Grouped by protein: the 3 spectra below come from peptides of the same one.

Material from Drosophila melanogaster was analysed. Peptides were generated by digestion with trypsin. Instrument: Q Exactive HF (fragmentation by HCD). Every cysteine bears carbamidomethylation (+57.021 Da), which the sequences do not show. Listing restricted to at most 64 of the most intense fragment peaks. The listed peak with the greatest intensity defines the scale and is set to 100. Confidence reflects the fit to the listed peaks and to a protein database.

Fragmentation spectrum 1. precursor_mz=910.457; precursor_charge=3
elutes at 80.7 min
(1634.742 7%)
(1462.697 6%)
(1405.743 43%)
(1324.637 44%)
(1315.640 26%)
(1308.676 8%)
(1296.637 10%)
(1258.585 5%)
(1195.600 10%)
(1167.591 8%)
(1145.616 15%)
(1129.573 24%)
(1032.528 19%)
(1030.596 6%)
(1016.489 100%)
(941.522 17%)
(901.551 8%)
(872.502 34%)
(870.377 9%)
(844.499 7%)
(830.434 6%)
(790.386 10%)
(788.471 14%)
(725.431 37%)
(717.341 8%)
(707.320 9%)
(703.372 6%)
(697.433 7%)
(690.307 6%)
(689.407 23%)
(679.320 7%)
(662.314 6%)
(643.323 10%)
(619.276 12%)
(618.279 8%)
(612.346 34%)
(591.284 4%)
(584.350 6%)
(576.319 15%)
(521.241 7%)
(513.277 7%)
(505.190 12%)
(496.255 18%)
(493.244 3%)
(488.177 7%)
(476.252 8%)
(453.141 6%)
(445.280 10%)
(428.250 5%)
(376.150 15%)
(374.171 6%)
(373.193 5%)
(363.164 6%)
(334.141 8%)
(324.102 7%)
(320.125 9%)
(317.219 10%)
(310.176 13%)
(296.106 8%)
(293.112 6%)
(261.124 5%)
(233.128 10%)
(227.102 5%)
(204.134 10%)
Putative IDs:
1. RNELVLFCYEPYDELVLMQLGK: 90%
Peaks accounted for:
204.134 → y2
317.219 → y3
445.280 → y4
576.319 → y5
689.407 → y6
788.471 → y7
901.551 → y8
1030.596 → y9
1145.616 → y10
1308.676 → y11
1405.743 → y12
703.372 → y12^2
513.277 → b4
612.346 → b5
725.431 → b6
872.502 → b7
1032.528 → b8
1195.600 → b9
1324.637 → b10
428.250 → y4-NH3
496.255 → b4-NH3
584.350 → a5
697.433 → a6
844.499 → a7
1167.591 → a9
1296.637 → a10
227.102 → int(EP)
233.128 → int(PY-CO)
261.124 → int(PY)
293.112 → int(YE)
296.106 → int(CY-CO)
324.102 → int(CY)
373.193 → int(LMQ)
376.150 → int(PYD)
453.141 → int(CYE)
505.190 → int(EPYD)
618.279 → int(PYDEL)
717.341 → int(PYDELV)

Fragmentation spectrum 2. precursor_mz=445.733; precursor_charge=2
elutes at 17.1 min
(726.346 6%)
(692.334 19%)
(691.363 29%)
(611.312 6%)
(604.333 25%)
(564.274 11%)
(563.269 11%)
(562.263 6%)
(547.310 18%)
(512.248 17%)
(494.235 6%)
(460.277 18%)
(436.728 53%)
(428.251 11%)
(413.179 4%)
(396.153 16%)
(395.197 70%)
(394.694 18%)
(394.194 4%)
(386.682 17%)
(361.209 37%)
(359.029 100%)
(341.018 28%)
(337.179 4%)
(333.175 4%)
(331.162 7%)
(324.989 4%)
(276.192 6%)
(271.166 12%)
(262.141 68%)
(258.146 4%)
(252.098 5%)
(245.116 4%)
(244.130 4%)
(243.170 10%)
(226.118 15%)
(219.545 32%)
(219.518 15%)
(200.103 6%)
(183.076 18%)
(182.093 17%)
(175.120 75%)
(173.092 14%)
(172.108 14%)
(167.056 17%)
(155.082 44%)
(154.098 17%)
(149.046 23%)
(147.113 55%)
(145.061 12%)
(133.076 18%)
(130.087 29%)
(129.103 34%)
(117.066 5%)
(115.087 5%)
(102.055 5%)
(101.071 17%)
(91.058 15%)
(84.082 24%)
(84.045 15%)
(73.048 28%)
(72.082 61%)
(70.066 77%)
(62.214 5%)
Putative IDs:
1. QASGSVVDK: 99%
Peaks accounted for:
147.113 → y1
262.141 → y2
361.209 → y3
460.277 → y4
547.310 → y5
604.333 → y6
691.363 → y7
200.103 → b2
129.103 → y1-H2O
130.087 → y1-NH3
244.130 → y2-H2O
245.116 → y2-NH3
337.179 → y7-H2O^2
182.093 → b2-H2O
183.076 → b2-NH3
413.179 → b5-H2O
512.248 → b6-H2O
611.312 → b7-H2O
726.346 → b8-H2O
101.071 → a1
172.108 → a2
436.728 → p-H2O^2
331.162 → int(SGSV)
72.082 → imm. V
84.045 → imm. Q-NH3
84.082 → imm. K-NH3

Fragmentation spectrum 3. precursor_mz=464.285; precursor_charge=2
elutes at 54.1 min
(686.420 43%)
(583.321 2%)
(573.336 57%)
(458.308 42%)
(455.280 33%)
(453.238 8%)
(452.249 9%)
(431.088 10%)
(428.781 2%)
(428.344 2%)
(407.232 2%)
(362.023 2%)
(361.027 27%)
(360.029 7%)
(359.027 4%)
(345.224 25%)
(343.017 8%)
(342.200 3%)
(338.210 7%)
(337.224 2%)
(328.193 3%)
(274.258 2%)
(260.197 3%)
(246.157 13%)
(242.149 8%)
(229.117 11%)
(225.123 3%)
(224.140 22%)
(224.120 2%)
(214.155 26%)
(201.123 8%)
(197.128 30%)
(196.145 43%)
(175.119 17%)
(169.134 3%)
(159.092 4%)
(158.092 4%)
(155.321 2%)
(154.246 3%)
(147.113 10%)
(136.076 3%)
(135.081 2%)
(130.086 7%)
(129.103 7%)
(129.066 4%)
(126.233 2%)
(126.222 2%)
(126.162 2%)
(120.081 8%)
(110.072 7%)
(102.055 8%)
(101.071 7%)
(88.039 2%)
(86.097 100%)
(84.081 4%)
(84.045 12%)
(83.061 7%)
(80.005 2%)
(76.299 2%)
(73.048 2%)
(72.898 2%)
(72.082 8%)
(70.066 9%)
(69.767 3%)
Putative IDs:
1. QLLDIVAR: 99%
Peaks accounted for:
175.119 → y1
246.157 → y2
345.224 → y3
458.308 → y4
573.336 → y5
686.420 → y6
242.149 → b2
158.092 → y1-NH3
224.140 → b2-H2O
225.123 → b2-NH3
337.224 → b3-H2O
338.210 → b3-NH3
452.249 → b4-H2O
453.238 → b4-NH3
101.071 → a1
214.155 → a2
455.280 → p-H2O^2
201.123 → int(LD-CO)
229.117 → int(LD)
342.200 → int(LLD)
72.082 → imm. V
84.045 → imm. Q-NH3
86.097 → imm. L/I
88.039 → imm. D

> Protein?
Heat shock protein 75 kDa, mitochondrial (Trap1, A1Z6L9).

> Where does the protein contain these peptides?
QASGSVVDK (57-65), QLLDIVAR (74-81), RNELVLFCYEPYDELVLMQLGK (509-530).

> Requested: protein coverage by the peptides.
The covered part amounts to 39 of 691 residues (6%).